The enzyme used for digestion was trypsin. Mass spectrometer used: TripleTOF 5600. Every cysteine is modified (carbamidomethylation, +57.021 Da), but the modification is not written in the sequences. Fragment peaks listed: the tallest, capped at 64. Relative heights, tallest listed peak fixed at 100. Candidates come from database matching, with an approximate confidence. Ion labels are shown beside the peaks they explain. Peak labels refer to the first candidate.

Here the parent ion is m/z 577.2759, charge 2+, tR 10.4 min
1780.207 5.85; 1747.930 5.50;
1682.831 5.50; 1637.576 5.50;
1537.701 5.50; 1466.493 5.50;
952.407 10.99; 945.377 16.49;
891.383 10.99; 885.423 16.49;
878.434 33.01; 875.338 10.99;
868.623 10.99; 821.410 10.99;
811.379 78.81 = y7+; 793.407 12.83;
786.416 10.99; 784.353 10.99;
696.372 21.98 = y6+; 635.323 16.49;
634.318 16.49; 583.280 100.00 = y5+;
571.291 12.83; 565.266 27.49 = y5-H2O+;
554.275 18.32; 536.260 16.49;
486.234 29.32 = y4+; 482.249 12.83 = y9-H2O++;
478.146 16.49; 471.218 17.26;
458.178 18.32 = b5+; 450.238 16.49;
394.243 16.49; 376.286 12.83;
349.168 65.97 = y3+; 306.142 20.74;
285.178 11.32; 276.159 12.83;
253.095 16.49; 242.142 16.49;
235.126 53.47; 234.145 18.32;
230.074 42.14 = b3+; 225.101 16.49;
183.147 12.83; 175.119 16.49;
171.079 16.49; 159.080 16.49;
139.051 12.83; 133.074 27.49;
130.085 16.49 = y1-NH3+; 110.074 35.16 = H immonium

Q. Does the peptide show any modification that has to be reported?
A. No.

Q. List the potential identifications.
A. {"DGGLDIPHSDK": "almost certain, 98%"}

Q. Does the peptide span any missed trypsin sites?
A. Zero missed sites.

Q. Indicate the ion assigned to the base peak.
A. The peak at m/z 583.280 belongs to y5+, i.e. the last 5 residues (PHSDK), charge 1+.